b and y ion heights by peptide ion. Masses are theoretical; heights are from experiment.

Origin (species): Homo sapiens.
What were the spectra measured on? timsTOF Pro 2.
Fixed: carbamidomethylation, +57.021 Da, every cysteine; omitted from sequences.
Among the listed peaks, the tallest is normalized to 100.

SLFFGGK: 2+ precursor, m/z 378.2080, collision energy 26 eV
204.134 92 y2
261.156 100 y3
408.224 81 y4
555.293 88 y5
668.377 36 y6

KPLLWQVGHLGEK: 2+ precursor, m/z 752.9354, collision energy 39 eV
226.155 59 b2
333.177 100 y3
339.239 48 b3
446.261 74 y4
452.323 71 b4
583.320 57 y5
638.402 47 b5
640.341 77 y6
739.410 66 y7
766.461 47 b6
865.529 45 b7
867.468 55 y8
922.551 66 b8
1053.548 80 y9
1059.610 73 b9
1166.632 50 y10
1172.694 78 b10
1229.715 61 b11
1279.716 23 y11
1358.758 47 b12
1376.769 58 y12

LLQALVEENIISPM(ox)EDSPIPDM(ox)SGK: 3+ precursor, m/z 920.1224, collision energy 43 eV
355.234 54 b3
426.271 68 b4
539.355 46 b5
763.365 43 y7
818.366 37 y15(2+)
874.908 100 y16(2+)
1110.506 70 y20(2+)
1167.048 92 y21(2+)
1202.567 53 y22(2+)
1266.596 99 y23(2+)

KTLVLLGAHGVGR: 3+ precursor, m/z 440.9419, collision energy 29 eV
263.148 70 y5(2+)
327.178 50 y7(2+)
331.209 41 y3
383.720 57 y8(2+)
388.230 66 y4
440.262 62 y9(2+)
442.302 57 b4
489.796 43 y10(2+)
525.289 64 y5
555.386 29 b5
596.326 34 y6
596.862 27 y12(2+)
653.348 100 y7
668.471 27 b6
725.492 20 b7
766.432 48 y8
796.529 27 b8
879.516 56 y9
978.584 37 y10

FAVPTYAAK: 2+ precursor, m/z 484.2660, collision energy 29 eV
219.113 35 b2
289.187 16 y3
452.250 19 y4
553.298 27 y5
650.351 100 y6
679.345 16 b6
749.419 39 y7
750.382 12 b7
820.456 31 y8

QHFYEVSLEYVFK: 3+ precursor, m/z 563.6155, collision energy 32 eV
393.250 32 y3
413.193 67 b3
556.313 28 y4
576.257 47 b4
685.356 44 y5
705.299 100 b5
798.440 23 y6
804.367 54 b6
885.472 14 y7
891.400 20 b7
984.540 43 y8
1133.526 27 b9

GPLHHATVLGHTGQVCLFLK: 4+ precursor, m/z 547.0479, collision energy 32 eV
357.688 60 b7(2+)
405.224 36 b4
407.265 39 y3
454.257 40 y7(2+)
520.349 31 y4
542.283 32 b5
601.821 5 y10(2+)
611.328 49 b12(2+)
613.320 34 b6
630.332 30 y11(2+)
680.380 66 y5
686.874 43 y12(2+)
703.868 49 b14(2+)
714.368 56 b7
736.408 26 y13(2+)
753.402 48 b15(2+)
779.448 28 y6
786.932 49 y14(2+)
813.437 37 b8
822.451 21 y15(2+)
833.418 100 b16(2+)
889.960 28 b17(2+)
907.507 40 y7
926.521 18 b9
964.528 27 y8
983.542 39 b10
1065.576 27 y9
1202.635 34 y10
1259.656 41 y11

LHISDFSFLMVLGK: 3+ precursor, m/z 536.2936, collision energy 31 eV
204.134 23 y2
283.650 4 b5(2+)
317.218 36 y3
364.234 41 b3
416.287 61 y4
451.266 28 b4
547.327 82 y5
566.293 100 b5
660.411 60 y6
713.362 29 b6
800.394 53 b7
807.480 23 y7
894.512 25 y8
947.462 26 b8
1060.546 30 b9
1191.587 25 b10

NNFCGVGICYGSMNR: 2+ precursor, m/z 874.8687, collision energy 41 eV
229.093 30 b2
289.162 41 y2
376.162 40 b3
420.202 35 y3
507.234 35 y4
536.192 30 b4
564.256 25 y5
593.214 24 b5
692.282 35 b6
727.319 21 y6
749.304 23 b7
862.388 11 b8
887.350 100 y7
1000.434 25 y8
1022.418 22 b9
1057.455 39 y9
1156.524 17 y10
1185.482 16 b10
1213.545 33 y11
1373.576 34 y12

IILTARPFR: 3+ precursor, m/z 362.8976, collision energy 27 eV
227.175 32 b2
323.693 25 y5(2+)
340.259 8 b3
374.217 72 y6(2+)
419.240 71 y3
430.759 62 y7(2+)
487.301 100 y8(2+)
575.341 23 y4
646.378 21 y5
747.426 40 y6
860.510 44 y7
912.567 14 b8

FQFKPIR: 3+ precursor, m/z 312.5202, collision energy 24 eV
288.203 21 y2
385.256 100 y3
423.203 24 b3
513.351 27 y4
660.419 11 y5

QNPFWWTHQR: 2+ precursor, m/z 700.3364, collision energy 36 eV
243.109 31 b2
340.162 34 b3
440.236 28 y3
487.230 41 b4
541.284 18 y4
673.309 37 b5
727.363 49 y5
859.389 22 b6
913.443 100 y6
1060.511 19 y7
1157.564 82 y8
1225.554 8 b9
1271.607 20 y9